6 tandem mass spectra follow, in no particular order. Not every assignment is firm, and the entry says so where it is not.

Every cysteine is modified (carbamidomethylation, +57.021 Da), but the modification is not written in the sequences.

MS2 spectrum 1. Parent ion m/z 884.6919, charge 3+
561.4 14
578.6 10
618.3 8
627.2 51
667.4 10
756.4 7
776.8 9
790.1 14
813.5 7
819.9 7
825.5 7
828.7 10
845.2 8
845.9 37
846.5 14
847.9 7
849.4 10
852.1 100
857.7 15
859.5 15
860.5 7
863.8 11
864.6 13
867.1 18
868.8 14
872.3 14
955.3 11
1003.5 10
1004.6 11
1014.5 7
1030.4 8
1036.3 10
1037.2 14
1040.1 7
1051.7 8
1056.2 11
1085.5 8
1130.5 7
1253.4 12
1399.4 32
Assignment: YAYFNGCSS(+79.97)PTAPLSPMS(+79.97)PPGYK
Confidence in the match: 0.45
Competing matches: YAYFNGCSS(+79.97)PTAPLS(+79.97)PMSPPGYK (prob. 0.20); YAYFNGCS(+79.97)SPTAPLSPMS(+79.97)PPGYK (prob. 0.05)
Peak labels, taking the likeliest candidate:
ion	m/z
y5+	561.4
y11-H2O++	618.3
y11++	627.2
b14-H3PO4++	756.4
y15++	845.2
p-H3PO4+++	852.1
y7+	859.5
y7+ 13C	860.5
b9+	1130.5
b22++ or y11+	1253.4
b12+	1399.4

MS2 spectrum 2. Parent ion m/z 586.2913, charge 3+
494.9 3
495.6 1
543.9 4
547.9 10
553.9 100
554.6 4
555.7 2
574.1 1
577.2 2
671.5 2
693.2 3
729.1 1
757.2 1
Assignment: RSALS(+79.97)SSLRDLSEAGK
Confidence in the match: 0.25
Competing matches: RSALSSS(+79.97)LRDLSEAGK (prob. 0.20); RS(+79.97)ALSSSLRDLSEAGK (prob. 0.20); RSALSS(+79.97)SLRDLSEAGK (prob. 0.20)
Peak labels, taking the likeliest candidate:
ion	m/z
p-H3PO4+++	553.9
b13-H3PO4++	693.2

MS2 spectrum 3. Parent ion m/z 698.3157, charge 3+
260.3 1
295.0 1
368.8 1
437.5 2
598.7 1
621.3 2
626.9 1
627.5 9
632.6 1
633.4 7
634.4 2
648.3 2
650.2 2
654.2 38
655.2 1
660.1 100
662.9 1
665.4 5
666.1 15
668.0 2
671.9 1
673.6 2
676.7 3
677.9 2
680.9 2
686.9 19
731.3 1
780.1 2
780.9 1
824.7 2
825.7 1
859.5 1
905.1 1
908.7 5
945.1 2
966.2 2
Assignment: QRSAS(+79.97)QS(+79.97)SLDKLDQELK
Confidence in the match: 0.20
Competing matches: QRS(+79.97)ASQSS(+79.97)LDKLDQELK (prob. 0.20); QRSAS(+79.97)QSS(+79.97)LDKLDQELK (prob. 0.15); QRS(+79.97)AS(+79.97)QSSLDKLDQELK (prob. 0.10)
Peak labels, taking the likeliest candidate:
ion	m/z
b13-H2O++	780.1

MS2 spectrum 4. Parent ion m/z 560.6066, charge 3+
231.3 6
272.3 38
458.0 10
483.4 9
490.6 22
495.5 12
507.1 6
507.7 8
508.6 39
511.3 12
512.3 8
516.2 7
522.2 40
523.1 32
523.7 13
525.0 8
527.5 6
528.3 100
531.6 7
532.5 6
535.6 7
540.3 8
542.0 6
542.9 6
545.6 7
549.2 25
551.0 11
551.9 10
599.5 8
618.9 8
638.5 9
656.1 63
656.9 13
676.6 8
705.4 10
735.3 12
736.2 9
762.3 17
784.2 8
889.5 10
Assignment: LPGNRPTS(+79.97)PKIS(+79.97)PR
Confidence in the match: 0.85
Competing matches: nothing close
Chemical formula: C66H116N22O25P2 | Matched intensity: 39% | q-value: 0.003 | Residues whose order the peaks leave open: G3-S12, P13-R14
Peak labels:
ion	m/z
y2+	272.3
y12+++	490.6
b10-H3PO4++	516.2
p-H3PO4+++	528.3
b12-H3PO4++	656.1
y12++	735.3
y13++	784.2

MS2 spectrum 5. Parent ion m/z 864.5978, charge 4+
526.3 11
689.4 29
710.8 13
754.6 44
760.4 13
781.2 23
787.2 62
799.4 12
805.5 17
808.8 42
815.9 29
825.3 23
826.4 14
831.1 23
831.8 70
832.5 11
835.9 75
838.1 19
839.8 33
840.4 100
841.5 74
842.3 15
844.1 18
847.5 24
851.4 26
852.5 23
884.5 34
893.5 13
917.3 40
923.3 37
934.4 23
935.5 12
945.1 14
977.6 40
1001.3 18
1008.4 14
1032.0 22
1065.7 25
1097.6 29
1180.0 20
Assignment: RSRS(+79.97)HSDNDRPNCS(+79.97)WNTQYSSAYYTSR
Confidence in the match: 0.15
Competing matches: RS(+79.97)RSHSDNDRPNCS(+79.97)WNTQYSSAYYTSR (prob. 0.15); RSRSHS(+79.97)DNDRPNCS(+79.97)WNTQYSSAYYTSR (prob. 0.15); RSRS(+79.97)HS(+79.97)DNDRPNCSWNTQYSSAYYTSR (prob. 0.10)
Peak labels, taking the likeliest candidate:
ion	m/z
y4+	526.3
y5+	689.4
b16+++	710.8
b18-H3PO4+++	754.6
y6+	760.4
b18+++	787.2
b13++	831.8
p-H3PO4++++	840.4
y7+	847.5
b22+++	923.3
y8+	934.4
y8+ 13C	935.5
y15++	977.6
b15++	1008.4
b24+++	1032.0
b16++ or b25+++	1065.7
y9+	1097.6
b18++	1180.0

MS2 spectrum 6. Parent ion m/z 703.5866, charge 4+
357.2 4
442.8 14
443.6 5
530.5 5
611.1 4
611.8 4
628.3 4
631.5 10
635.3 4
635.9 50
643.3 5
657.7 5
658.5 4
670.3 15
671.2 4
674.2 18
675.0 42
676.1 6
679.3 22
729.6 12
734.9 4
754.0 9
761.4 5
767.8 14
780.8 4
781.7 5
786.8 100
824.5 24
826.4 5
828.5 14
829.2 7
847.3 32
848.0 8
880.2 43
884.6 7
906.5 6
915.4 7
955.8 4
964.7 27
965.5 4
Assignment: S(+79.97)SSLGNS(+79.97)PDRGPLRPFVPEQELLR
Confidence in the match: 0.40
Competing matches: SS(+79.97)SLGNS(+79.97)PDRGPLRPFVPEQELLR (prob. 0.30); SSS(+79.97)LGNS(+79.97)PDRGPLRPFVPEQELLR (prob. 0.25)
Peak labels, taking the likeliest candidate:
ion	m/z
b4-H3PO4+	357.2
y7++	442.8
p-H3PO4++++	679.3
y18+++	729.6
y20-H3PO4+++	754.0
y19+++	767.8
y20+++	786.8
y21+++	824.5
b23-H3PO4+++ or y22-H2O+++	847.3
b23+++	880.2
y7+	884.6
b17++	964.7

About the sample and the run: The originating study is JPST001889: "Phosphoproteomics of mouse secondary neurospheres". The analysed material came from Mus musculus. Proteins extracted from secondary neurospheres, digested, phosphopeptides enriched by HAMMOC (hydroxy acid-modified metal oxide chromatography), label-free nanoLC-MS/MS on LTQ Orbitrap, Mascot search, phosphopeptide peak areas clustered. The peptides result from digestion with trypsin. Instrument | LTQ Orbitrap. MS2 resolution: low (0.5 m/z tolerance).